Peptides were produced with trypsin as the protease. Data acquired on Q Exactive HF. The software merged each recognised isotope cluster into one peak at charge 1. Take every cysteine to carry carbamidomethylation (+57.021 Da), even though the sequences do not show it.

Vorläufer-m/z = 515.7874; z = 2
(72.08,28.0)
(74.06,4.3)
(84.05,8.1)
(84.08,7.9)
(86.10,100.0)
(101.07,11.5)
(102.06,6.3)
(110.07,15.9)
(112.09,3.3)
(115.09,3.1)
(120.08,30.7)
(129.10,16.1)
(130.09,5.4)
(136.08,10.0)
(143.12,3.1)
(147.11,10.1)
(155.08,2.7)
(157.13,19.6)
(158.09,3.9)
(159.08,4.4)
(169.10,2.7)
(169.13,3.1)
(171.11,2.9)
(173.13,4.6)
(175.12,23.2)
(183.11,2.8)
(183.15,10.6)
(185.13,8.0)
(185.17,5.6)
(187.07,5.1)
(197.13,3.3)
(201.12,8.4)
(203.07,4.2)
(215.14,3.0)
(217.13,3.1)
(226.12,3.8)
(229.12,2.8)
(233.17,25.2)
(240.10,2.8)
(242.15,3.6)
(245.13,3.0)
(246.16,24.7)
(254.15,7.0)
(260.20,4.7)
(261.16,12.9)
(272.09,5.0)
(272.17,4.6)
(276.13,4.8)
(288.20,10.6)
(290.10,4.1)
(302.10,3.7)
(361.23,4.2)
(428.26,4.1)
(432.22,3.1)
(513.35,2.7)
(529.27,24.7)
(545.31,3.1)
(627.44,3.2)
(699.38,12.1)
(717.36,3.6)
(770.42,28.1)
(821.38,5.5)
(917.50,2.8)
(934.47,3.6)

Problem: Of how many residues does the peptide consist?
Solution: A total of 10 residues.

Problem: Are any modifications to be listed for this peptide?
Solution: Nope.

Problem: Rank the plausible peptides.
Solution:
1) LFAGLPADAR [99%]

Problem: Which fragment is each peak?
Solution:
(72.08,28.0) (?)
(74.06,4.3) (?)
(84.05,8.1) (?)
(84.08,7.9) (?)
(86.10,100.0) (imm. L/I)
(101.07,11.5) (?)
(102.06,6.3) (?)
(110.07,15.9) (?)
(112.09,3.3) (imm. R-17)
(115.09,3.1) (?)
(120.08,30.7) (imm. F)
(129.10,16.1) (?)
(130.09,5.4) (?)
(136.08,10.0) (?)
(143.12,3.1) (internal-GL-28)
(147.11,10.1) (?)
(155.08,2.7) (?)
(157.13,19.6) (?)
(158.09,3.9) (y1-17)
(159.08,4.4) (internal-AD-28)
(169.10,2.7) (internal-PA)
(169.13,3.1) (?)
(171.11,2.9) (internal-GL)
(173.13,4.6) (?)
(175.12,23.2) (y1)
(183.11,2.8) (?)
(183.15,10.6) (?)
(185.13,8.0) (?)
(185.17,5.6) (?)
(187.07,5.1) (internal-AD)
(197.13,3.3) (?)
(201.12,8.4) (?)
(203.07,4.2) (?)
(215.14,3.0) (?)
(217.13,3.1) (?)
(226.12,3.8) (?)
(229.12,2.8) (?)
(233.17,25.2) (a2)
(240.10,2.8) (?)
(242.15,3.6) (internal-AGL)
(245.13,3.0) (?)
(246.16,24.7) (y2)
(254.15,7.0) (?)
(260.20,4.7) (?)
(261.16,12.9) (b2)
(272.09,5.0) (?)
(272.17,4.6) (?)
(276.13,4.8) (internal-FAG)
(288.20,10.6) (?)
(290.10,4.1) (?)
(302.10,3.7) (?)
(361.23,4.2) (?)
(428.26,4.1) (?)
(432.22,3.1) (y4)
(513.35,2.7) (?)
(529.27,24.7) (y5)
(545.31,3.1) (?)
(627.44,3.2) (?)
(699.38,12.1) (y7)
(717.36,3.6) (?)
(770.42,28.1) (y8)
(821.38,5.5) (?)
(917.50,2.8) (y9)
(934.47,3.6) (?)

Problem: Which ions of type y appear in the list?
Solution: y1, y2, y4, y5, y7, y8 and y9.